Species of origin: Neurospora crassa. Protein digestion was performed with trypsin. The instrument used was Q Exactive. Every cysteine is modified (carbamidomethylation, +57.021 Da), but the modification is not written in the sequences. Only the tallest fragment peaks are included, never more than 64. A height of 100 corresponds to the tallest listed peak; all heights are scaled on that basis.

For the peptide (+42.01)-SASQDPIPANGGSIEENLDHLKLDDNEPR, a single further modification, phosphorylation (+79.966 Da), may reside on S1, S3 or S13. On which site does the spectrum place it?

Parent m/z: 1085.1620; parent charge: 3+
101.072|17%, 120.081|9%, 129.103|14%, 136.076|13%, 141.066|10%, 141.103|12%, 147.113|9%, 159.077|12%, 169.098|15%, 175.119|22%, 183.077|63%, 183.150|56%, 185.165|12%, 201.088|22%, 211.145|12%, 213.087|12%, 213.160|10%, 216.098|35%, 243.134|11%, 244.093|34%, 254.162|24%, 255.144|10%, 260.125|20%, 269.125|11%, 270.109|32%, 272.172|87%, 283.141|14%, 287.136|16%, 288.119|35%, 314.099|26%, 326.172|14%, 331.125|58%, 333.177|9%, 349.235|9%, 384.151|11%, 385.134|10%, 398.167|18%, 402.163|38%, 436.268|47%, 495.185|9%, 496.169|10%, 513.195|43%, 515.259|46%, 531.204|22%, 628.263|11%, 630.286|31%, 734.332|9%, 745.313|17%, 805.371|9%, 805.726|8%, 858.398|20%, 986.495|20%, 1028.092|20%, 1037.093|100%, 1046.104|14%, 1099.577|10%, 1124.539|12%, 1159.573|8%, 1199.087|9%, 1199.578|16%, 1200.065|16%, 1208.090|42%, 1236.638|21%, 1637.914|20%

The peptide is (+42.01)-SASQDPIPANGGS(+79.97)IEENLDHLKLDDNEPR, with the modification on S13. b3 at 288.119, b5 at 531.204 and b6 at 628.263 can be explained by S13 but not by S3. S13, not S1, is consistent with b2 at 201.088, b3 at 288.119 and b5 at 531.204.

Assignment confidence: firm, 99%
Fragment assignments:
| m/z | ion |
|---|---|
| 101.072 | imm(Q) |
| 141.066 | AS-H2O internal |
| 141.103 | PA-CO internal |
| 159.077 | AS internal |
| 169.098 | PA internal |
| 175.119 | y1 |
| 183.077 | b2-H2O |
| 183.150 | PI-CO internal |
| 201.088 | b2 |
| 211.145 | PI internal |
| 213.087 | DP internal |
| 216.098 | SQ internal |
| 243.134 | IE internal |
| 244.093 | QD internal |
| 254.162 | y2-H2O |
| 255.144 | y2-NH3 |
| 260.125 | a3 |
| 269.125 | ASQ-H2O internal |
| 270.109 | b3-H2O |
| 272.172 | y2 |
| 283.141 | PAN internal |
| 287.136 | ASQ internal |
| 288.119 | b3 |
| 326.172 | DPI internal |
| 331.125 | SQD internal |
| 398.167 | b4-H2O |
| 402.163 | ASQD internal |
| 513.195 | b5-H2O |
| 515.259 | y4 |
| 531.204 | b5 |
| 628.263 | b6 |
| 630.286 | y5 |
| 745.313 | y6 |
| 858.398 | y7 |
| 986.495 | y8 |
| 1099.577 | y9 |
| 1208.090 | y22-H3PO4²⁺ |
| 1236.638 | y10 |